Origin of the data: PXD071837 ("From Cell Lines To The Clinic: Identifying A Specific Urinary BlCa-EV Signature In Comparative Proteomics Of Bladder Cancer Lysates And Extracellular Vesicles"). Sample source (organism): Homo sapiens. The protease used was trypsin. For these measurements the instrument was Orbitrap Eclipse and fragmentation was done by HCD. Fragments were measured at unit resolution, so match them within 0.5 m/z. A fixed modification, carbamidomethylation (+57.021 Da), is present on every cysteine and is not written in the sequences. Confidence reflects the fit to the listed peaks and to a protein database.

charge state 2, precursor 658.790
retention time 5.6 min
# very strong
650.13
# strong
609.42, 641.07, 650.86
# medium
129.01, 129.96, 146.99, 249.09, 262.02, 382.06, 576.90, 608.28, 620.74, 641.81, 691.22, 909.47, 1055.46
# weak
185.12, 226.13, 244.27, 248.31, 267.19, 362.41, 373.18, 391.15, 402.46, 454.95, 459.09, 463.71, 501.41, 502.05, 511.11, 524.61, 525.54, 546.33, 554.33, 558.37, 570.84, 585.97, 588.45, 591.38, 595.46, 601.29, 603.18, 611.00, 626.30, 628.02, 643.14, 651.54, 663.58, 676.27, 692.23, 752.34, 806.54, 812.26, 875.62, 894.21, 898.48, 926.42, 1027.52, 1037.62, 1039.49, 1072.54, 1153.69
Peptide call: QPREDGNEEDK
Estimated confidence: 99%
PTMs: none; Chemical formula: C51H81N17O24; Calculated mass: 1315.5640 Da; Bonds covered: 6 of 10; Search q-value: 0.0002
Peak identities: {"129.01": "y(1)-H2O", "146.99": "y(1)", "262.02": "y(2)", "373.18": "y(3)-H2O", "382.06": "b(3)", "391.15": "y(3)", "502.05": "y(4)-H2O", "511.11": "b(4)", "576.90": "b(10)-H2O 2+", "608.28": "b(5)-H2O", "609.42": "b(5)-NH3", "626.30": "b(5)", "650.13": "precursor-H2O 2+", "691.22": "y(6)", "692.23": "y(6) iso1", "926.42": "b(8)", "1055.46": "b(9)"}